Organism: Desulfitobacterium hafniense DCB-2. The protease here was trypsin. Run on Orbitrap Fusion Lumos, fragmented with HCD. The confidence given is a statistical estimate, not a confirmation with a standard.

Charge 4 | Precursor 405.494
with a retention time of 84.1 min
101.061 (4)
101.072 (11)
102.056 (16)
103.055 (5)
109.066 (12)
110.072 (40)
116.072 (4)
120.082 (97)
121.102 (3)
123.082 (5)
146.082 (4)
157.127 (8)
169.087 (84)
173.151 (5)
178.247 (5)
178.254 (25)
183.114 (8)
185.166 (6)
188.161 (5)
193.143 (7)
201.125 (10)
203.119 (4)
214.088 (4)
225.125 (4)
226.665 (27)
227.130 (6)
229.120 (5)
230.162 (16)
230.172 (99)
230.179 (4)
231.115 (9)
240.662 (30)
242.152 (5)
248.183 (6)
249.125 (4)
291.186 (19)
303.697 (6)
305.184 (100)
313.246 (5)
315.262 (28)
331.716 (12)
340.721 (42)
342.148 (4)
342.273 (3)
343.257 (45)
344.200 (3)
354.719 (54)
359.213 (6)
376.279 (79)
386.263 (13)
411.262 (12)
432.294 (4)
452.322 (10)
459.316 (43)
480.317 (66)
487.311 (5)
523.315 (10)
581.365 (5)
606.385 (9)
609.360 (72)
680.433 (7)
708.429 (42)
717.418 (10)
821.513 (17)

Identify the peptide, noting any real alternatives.
[TMT6plex]-IHEVLQFM[Oxidation]K[TMT6plex]
How sure: very strong, 99%

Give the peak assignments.
Q immonium	101.07
E immonium	102.06
H immonium	110.07
F immonium	120.08
int EV-CO	201.13
int EV	229.12
whole tag	230.17
b2++	240.66
int LQ	242.15
b3++	305.18
a1	315.26
b1	343.26
b4++	354.72
y1	376.28
b5++	411.26
a2	452.32
y2-CH4SO	459.32
b2	480.32
y2	523.32
a3	581.37
y3-CH4SO	606.39
b3	609.36
a4	680.43
b4	708.43
b5	821.51

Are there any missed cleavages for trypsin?
None were missed.

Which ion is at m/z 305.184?
The signal at m/z 305.184 corresponds to b3++, namely the first 3 residues (IHE), charge 2+.

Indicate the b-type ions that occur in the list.
b1, b2, b3, b4 and b5.